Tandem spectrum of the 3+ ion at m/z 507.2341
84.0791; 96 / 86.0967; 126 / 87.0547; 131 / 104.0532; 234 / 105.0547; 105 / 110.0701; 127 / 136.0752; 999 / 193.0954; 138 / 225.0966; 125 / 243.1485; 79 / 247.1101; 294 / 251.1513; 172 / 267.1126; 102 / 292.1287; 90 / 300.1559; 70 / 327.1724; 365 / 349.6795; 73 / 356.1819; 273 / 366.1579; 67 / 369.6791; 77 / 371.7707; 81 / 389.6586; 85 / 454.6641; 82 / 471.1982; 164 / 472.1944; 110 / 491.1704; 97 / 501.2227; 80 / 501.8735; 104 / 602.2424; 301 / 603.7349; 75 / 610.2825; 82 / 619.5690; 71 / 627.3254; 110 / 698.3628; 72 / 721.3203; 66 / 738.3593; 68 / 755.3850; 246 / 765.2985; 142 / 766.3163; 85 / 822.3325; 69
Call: LHYVNAGYMSHPM (very high)
Elemental formula: C68H98N18O18S2; Precursor error: +3.7 ppm; Explained intensity: 63%; Bonds covered: 7 of 12; From protein: Membrane protein (aniA, I3R6M2); Precursor neutral mass: 1518.680 Da
Explained peaks: 86.0967 is imm L/I, 87.0547 is imm N, 104.0532 is imm M, 110.0701 is imm H, 136.0752 is imm Y, 225.0966 is SH internal, 247.1101 is y2, 251.1513 is b2, 292.1287 is AGY internal, 349.6795 is b6(2+), 366.1579 is y3-H2O, 369.6791 is b7-NH3(2+), 471.1982 is y4, 501.2227 is precursor-H2O(3+), 602.2424 is y5, 627.3254 is b5, 698.3628 is b6, 738.3593 is b7-NH3, 755.3850 is b7, 765.2985 is y6, 822.3325 is y7

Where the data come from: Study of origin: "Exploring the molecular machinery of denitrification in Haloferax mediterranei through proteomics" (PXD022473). The sample comes from Haloferax mediterranei ATCC 33500. Conditions of this sample: strain: R-4 (ATCC 33500); material: membrane fraction (detergent micelles); genotype: wild type; treatment: anaerobic with 50 mM nitrate (denitrifying); time: 6 days anaerobic incubation; medium: 20% salt water with 0.5% yeast extract; extract: Triton X-100 solubilised membrane proteins; method: reversed-phase peptide LC, positive ESI QTOF, Auto MS/MS. The digesting enzyme was trypsin. The technique used to fragment the peptides was CID.